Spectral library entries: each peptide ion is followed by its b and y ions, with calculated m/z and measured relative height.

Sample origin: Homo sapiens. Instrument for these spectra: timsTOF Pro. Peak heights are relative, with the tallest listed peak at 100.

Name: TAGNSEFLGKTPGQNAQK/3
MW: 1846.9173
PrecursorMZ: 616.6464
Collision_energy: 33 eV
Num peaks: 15
346.208 5 y3
431.188 36 b5
571.320 66 y11^2+
644.854 46 y12^2+
645.331 68 y6
707.299 38 b7
742.384 50 y7
752.891 39 y14^2+
809.913 41 y15^2+
820.384 38 b8
838.424 100 y16^2+
843.432 29 y8
873.942 52 y17^2+
971.527 43 y9
1028.548 32 y10

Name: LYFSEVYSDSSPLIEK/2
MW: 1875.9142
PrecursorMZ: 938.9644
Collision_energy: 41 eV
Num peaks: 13
277.155 74 b2
389.239 51 y3
599.376 100 y5
640.298 56 b5
739.366 72 b6
773.440 63 y7
902.429 17 b7
975.499 41 y9
1138.563 62 y10
1191.520 54 b10
1237.631 87 y11
1453.706 40 y13
1600.774 71 y14

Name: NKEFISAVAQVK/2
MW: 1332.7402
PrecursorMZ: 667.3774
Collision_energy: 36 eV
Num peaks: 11
372.188 100 b3
445.277 71 y4
519.256 68 b4
544.345 49 y5
615.382 98 y6
632.340 55 b5
702.414 29 y7
815.499 41 y8
962.567 12 y9
1088.573 58 b10
1091.609 52 y10

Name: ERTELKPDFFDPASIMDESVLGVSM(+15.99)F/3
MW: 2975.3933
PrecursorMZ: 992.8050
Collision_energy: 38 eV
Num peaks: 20
313.122 68 y2
400.154 74 y3
556.244 83 y5
632.322 51 b10^2+
669.328 41 y6
689.836 91 b11^2+
757.420 18 b6
768.396 70 y7
773.880 73 b13^2+
817.396 82 b14^2+
855.428 84 y8
873.938 20 b15^2+
984.471 55 y9
996.972 39 b17^2+
1116.568 47 b9
1154.544 47 b20^2+
1211.086 100 b21^2+
1239.597 67 b22^2+
1289.131 64 b23^2+
1332.647 47 b24^2+

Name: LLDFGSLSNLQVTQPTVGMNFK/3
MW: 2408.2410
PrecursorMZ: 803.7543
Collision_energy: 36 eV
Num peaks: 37
227.175 4 b2
294.181 16 y2
342.202 16 b3
408.224 15 y3
447.231 17 y8^2+
489.271 9 b4
511.260 10 y9^2+
539.265 2 y4
546.292 8 b5
561.784 7 y10^2+
596.286 36 y5
611.318 6 y11^2+
633.324 14 b6
675.348 7 y12^2+
695.354 13 y6
731.890 10 y13^2+
746.408 23 b7
796.402 15 y7
832.427 9 y15^2+
833.440 8 b8
888.969 9 y16^2+
893.455 100 y8
932.485 7 y17^2+
947.483 9 b9
960.996 5 y18^2+
1021.514 9 y9
1034.530 8 y19^2+
1060.567 6 b10
1092.044 1 y20^2+
1122.561 13 y10
1188.626 5 b11
1221.630 7 y11
1287.694 7 b12
1349.688 5 y12
1388.742 1 b13
1462.772 4 y13
1516.801 4 b14

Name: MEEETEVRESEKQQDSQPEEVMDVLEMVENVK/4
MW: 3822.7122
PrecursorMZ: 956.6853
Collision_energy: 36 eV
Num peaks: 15
360.224 44 y3
481.255 85 y8^2+
489.267 100 y4
588.335 90 y5
653.823 84 y11^2+
719.376 56 y6
832.400 26 y14^2+
848.418 72 y7
961.502 67 y8
1004.435 8 b8
1032.445 56 b17^2+
1175.598 37 y10
1210.014 40 b20^2+
1259.548 93 b21^2+
1382.582 38 b23^2+

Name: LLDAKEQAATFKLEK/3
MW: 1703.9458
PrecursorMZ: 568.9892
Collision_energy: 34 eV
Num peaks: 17
342.202 56 b3
389.239 100 y3
454.266 52 y8^2+
517.334 39 y4
582.817 81 y10^2+
646.864 92 y11^2+
664.403 55 y5
739.896 73 y13^2+
765.451 50 y6
796.438 72 y14^2+
798.436 61 b7
836.488 29 y7
907.525 67 y8
940.510 22 b9
1035.583 54 y9
1164.626 55 y10
1188.626 9 b11

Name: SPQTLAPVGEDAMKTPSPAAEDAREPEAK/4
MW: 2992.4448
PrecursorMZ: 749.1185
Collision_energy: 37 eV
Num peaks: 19
313.151 35 b3
400.717 58 y7^2+
414.198 48 b4
444.245 29 y4
527.282 54 b5
598.320 6 b6
642.315 50 y12^2+
685.831 100 y13^2+
734.357 66 y14^2+
794.441 11 b8
848.929 63 y16^2+
914.449 93 y17^2+
949.967 46 y18^2+
980.505 48 b10
1100.513 26 y21^2+
1150.047 57 y22^2+
1198.574 53 y23^2+
1324.137 35 b26^2+
1467.707 34 y14

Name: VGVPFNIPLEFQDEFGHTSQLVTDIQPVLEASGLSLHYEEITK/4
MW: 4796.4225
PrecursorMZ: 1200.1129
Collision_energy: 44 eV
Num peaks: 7
353.218 72 b4
500.287 52 b5
614.330 70 b6
727.414 65 b7
824.466 82 b8
943.499 85 y17^2+
1064.070 100 y19^2+

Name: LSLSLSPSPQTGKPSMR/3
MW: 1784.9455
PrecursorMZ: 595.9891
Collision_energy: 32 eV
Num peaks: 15
452.737 31 y8^2+
490.244 13 y4
501.263 100 y9^2+
544.779 69 y10^2+
593.306 79 y11^2+
618.339 67 y5
636.822 59 y12^2+
675.361 55 y6
693.364 84 y13^2+
736.880 55 y14^2+
776.408 62 y7
836.938 58 y16^2+
904.467 51 y8
1001.520 35 y9
1272.636 60 y12